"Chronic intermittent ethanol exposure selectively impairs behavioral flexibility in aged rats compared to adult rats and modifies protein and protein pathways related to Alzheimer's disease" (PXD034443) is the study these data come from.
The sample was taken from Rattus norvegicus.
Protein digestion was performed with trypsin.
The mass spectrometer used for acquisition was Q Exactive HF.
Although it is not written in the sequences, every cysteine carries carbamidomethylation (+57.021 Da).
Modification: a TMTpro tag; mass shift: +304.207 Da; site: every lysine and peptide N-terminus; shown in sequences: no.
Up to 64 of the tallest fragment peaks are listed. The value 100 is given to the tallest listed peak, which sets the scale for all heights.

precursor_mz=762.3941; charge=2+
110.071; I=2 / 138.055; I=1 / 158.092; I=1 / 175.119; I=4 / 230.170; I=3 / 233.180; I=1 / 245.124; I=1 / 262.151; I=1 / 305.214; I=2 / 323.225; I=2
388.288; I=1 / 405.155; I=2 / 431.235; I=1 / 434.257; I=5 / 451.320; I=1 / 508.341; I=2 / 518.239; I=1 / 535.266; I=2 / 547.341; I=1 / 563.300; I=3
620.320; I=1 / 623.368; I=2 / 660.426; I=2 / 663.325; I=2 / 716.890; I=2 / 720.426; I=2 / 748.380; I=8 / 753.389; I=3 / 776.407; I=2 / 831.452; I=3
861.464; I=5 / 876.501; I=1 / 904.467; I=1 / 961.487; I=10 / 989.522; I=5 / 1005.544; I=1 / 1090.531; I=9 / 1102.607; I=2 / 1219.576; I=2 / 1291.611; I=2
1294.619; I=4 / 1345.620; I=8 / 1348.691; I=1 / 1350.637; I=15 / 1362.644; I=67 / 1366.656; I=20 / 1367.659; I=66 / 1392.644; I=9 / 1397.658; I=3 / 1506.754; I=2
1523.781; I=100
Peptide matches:
- EEGQLQLCSR - 99%
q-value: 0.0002 | Protein's organism: Rattus norvegicus | Residues whose order the peaks leave open: none
Assigned peaks:
110.071; I=2 [unassigned] / 138.055; I=1 [unassigned] / 158.092; I=1 [y1-NH3] / 175.119; I=4 [y1] / 230.170; I=3 [unassigned] / 233.180; I=1 [unassigned] / 245.124; I=1 [y2-NH3] / 262.151; I=1 [y2] / 305.214; I=2 [cleaved tag] / 323.225; I=2 [unassigned]
388.288; I=1 [unassigned] / 405.155; I=2 [y3-NH3] / 431.235; I=1 [unassigned] / 434.257; I=5 [b1] / 451.320; I=1 [unassigned] / 508.341; I=2 [unassigned] / 518.239; I=1 [y4-NH3] / 535.266; I=2 [y4] / 547.341; I=1 [unassigned] / 563.300; I=3 [b2]
620.320; I=1 [b3] / 623.368; I=2 [unassigned] / 660.426; I=2 [unassigned] / 663.325; I=2 [y5] / 716.890; I=2 [unassigned] / 720.426; I=2 [unassigned] / 748.380; I=8 [b4] / 753.389; I=3 [p-H2O++] / 776.407; I=2 [y6] / 831.452; I=3 [unassigned]
861.464; I=5 [b5] / 876.501; I=1 [unassigned] / 904.467; I=1 [y7] / 961.487; I=10 [y8] / 989.522; I=5 [b6] / 1005.544; I=1 [unassigned] / 1090.531; I=9 [y9] / 1102.607; I=2 [b7] / 1219.576; I=2 [unassigned] / 1291.611; I=2 [unassigned]
1294.619; I=4 [unassigned] / 1345.620; I=8 [unassigned] / 1348.691; I=1 [unassigned] / 1350.637; I=15 [unassigned] / 1362.644; I=67 [unassigned] / 1366.656; I=20 [unassigned] / 1367.659; I=66 [unassigned] / 1392.644; I=9 [unassigned] / 1397.658; I=3 [unassigned] / 1506.754; I=2 [unassigned]
1523.781; I=100 [p]